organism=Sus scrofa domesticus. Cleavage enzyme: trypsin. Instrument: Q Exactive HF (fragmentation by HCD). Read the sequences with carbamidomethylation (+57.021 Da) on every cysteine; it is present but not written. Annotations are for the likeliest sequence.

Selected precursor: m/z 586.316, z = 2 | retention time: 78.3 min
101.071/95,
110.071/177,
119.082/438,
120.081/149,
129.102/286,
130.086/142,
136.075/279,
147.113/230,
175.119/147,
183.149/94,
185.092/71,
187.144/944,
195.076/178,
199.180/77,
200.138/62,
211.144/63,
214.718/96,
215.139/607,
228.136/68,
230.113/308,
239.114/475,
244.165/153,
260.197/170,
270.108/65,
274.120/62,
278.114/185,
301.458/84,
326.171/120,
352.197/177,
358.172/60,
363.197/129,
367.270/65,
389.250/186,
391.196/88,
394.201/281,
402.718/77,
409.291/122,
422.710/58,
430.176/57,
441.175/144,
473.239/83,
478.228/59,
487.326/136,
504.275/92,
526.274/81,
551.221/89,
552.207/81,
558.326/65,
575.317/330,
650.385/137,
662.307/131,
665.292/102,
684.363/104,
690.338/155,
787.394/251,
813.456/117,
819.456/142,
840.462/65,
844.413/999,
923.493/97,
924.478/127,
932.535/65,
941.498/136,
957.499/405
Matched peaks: y1+ = 175.119, y3+ = 389.250, y4+ = 504.275, y5+ = 575.317, y6+ = 690.338, y7+ = 787.394, y7++ = 394.201, y8+ = 844.413, y8++ = 422.710, y9+ = 957.499, b2+ = 215.139, a2+ = 187.144, int GPD = 270.108
Sequence: TLIGPDADTIR
Confidence: 90%
Matched intensity: 40%
Backbone bonds with an ion: 8 of 10
Observed mass: 1170.617 Da